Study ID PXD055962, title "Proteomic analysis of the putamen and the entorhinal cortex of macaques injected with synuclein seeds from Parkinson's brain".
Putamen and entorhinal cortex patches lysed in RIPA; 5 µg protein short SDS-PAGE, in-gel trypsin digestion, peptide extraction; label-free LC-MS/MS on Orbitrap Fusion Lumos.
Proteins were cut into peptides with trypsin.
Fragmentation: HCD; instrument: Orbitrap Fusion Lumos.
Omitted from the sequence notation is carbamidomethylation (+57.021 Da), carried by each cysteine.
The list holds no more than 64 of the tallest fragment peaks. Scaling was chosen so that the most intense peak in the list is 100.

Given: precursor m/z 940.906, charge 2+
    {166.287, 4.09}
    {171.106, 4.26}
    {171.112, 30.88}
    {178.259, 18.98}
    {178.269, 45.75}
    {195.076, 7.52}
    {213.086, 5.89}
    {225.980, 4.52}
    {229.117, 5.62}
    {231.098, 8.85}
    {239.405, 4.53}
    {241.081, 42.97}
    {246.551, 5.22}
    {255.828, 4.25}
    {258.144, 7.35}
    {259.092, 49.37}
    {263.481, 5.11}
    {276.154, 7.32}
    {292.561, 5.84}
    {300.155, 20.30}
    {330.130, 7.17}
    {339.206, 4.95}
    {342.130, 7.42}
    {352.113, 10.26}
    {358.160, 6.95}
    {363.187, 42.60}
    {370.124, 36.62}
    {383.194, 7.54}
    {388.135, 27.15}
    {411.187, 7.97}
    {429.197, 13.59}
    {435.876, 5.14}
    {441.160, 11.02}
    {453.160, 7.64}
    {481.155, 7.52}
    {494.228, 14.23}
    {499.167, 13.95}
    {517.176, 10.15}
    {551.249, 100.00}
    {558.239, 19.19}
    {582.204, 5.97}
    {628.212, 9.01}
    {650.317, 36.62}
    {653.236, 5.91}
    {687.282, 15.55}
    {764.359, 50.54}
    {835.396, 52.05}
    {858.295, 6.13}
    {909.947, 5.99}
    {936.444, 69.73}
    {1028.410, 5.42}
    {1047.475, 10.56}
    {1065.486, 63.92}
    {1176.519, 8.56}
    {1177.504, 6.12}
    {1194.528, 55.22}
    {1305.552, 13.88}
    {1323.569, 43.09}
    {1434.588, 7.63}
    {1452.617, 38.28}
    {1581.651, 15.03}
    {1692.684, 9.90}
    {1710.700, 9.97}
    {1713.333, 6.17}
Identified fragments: y2 +EK (276.15), y3 +S (363.19), y4 +M (494.23), y5 +G (551.25), y6 +V (650.32), y7 +N (764.36), y8 +A (835.40), y9 +T (936.44), y10 +E (1065.49), y11 +E (1194.53), y12 +E (1323.57), y13 +E (1452.62), y14 +E (1581.65), y15 +E (1710.70), b2 +AV (171.11), b3 +E (300.16), b4 +E (429.20), b5 +E (558.24), b6 +E (687.28), y2-H2O (258.14), y10-H2O (1047.48), y11-H2O (1176.52), y11-NH3 (1177.50), y12-H2O (1305.55), y15-H2O (1692.68), b4-H2O (411.19), b9-H2O (1028.41), int. ET-H2O (213.09), int. VE (229.12), int. ET (231.10), int. EE-H2O (241.08), int. EE (259.09), int. VEE (358.16), int. EEE-H2O (370.12), int. EEE (388.14), int. EEEE (517.18)
Possible sequences: {"AVEEEEEETANVGMSEK": "high, 99%"}
Mods: none
Calculated monoisotopic mass: 1879.7993 Da
Bond coverage: 14 of 16
Observed mass: 1879.797 Da
Residues the ladder does not order: A1-V2, E16-K17